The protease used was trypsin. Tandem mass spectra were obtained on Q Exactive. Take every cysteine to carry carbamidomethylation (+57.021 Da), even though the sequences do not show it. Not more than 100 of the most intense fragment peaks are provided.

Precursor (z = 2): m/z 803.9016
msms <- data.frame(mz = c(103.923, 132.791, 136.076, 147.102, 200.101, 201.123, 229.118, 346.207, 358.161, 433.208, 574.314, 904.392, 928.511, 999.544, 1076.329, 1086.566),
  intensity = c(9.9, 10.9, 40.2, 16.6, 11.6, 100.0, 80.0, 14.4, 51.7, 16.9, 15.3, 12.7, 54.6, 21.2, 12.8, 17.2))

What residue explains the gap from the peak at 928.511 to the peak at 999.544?
The residue matching the gap of 71.033 is alanine (A), residue mass 71.037.

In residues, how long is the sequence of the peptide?
15 residues long.

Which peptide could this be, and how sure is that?
DLEYSAGPTVEVAQK
Reliability: confident, 99%
Also possible: none in contention

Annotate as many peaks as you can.
136.08	immonium Y
200.10	int. AQ
201.12	a2
229.12	b2
346.21	y3
358.16	b3
574.31	y5
928.51	y9
999.54	y10
1086.57	y11

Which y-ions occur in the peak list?
y3, y5, y9, y10 and y11.

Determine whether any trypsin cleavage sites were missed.
Missed cleavages: none.

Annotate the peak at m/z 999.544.
The peak at m/z 999.544 comes from y10, that is, the last 10 residues (AGPTVEVAQK), charge 1+.